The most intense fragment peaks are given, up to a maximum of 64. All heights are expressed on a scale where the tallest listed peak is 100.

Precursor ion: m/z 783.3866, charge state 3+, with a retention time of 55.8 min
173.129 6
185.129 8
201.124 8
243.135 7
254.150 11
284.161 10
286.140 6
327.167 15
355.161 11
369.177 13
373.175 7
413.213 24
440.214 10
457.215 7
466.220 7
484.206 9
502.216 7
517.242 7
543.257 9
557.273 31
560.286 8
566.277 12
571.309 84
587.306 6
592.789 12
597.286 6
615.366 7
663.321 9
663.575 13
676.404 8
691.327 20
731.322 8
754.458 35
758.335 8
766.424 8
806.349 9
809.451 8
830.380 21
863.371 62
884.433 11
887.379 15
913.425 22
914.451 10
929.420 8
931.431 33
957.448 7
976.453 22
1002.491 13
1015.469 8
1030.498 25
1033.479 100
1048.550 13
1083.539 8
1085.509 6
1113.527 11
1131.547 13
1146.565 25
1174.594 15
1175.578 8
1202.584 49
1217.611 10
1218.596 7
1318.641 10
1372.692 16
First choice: ALC[Carbamidomethyl]DRDVTVTAIGIGDMFHEK - secure
Mods: carbamidomethylation on C3 | Molecular formula: C100H162N28O33S2 | Precursor error: +3.4 ppm | Share of listed intensity explained: 62% | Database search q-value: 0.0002 | Protein's organism: Homo sapiens | Precursor neutral mass: 2347.138 Da | Residues whose order the peaks leave open: A1-L2, D4-D6, H19-K21
Labelled peaks:
173.129 6 int VT-CO
185.129 8 b2
201.124 8 int VT
243.135 7 unknown
254.150 11 unknown
284.161 10 unknown
286.140 6 int IGD
327.167 15 unknown
355.161 11 unknown
369.177 13 unknown
373.175 7 unknown
413.213 24 y3
440.214 10 unknown
457.215 7 b8-H2O²⁺
466.220 7 b8²⁺
484.206 9 unknown
502.216 7 unknown
517.242 7 y9²⁺
543.257 9 y4-NH3
557.273 31 b10-H2O²⁺
560.286 8 y4
566.277 12 b10²⁺
571.309 84 unknown
587.306 6 unknown
592.789 12 b11-H2O²⁺
597.286 6 unknown
615.366 7 unknown
663.321 9 unknown
663.575 13 unknown
676.404 8 unknown
691.327 20 y5
731.322 8 b6
754.458 35 unknown
758.335 8 unknown
766.424 8 unknown
806.349 9 y6
809.451 8 unknown
830.380 21 b7
863.371 62 y7
884.433 11 unknown
887.379 15 unknown
913.425 22 b8-H2O
914.451 10 unknown
929.420 8 unknown
931.431 33 b8
957.448 7 unknown
976.453 22 y8
1002.491 13 y18²⁺
1015.469 8 y9-H2O
1030.498 25 b9
1033.479 100 y9
1048.550 13 unknown
1083.539 8 unknown
1085.509 6 unknown
1113.527 11 b10-H2O
1131.547 13 b10
1146.565 25 y10
1174.594 15 a11
1175.578 8 unknown
1202.584 49 b11
1217.611 10 y11
1218.596 7 unknown
1318.641 10 y12
1372.692 16 b13

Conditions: The sample was prepared from Homo sapiens. Peptides were generated by digestion with trypsin. MS/MS acquired on Q Exactive.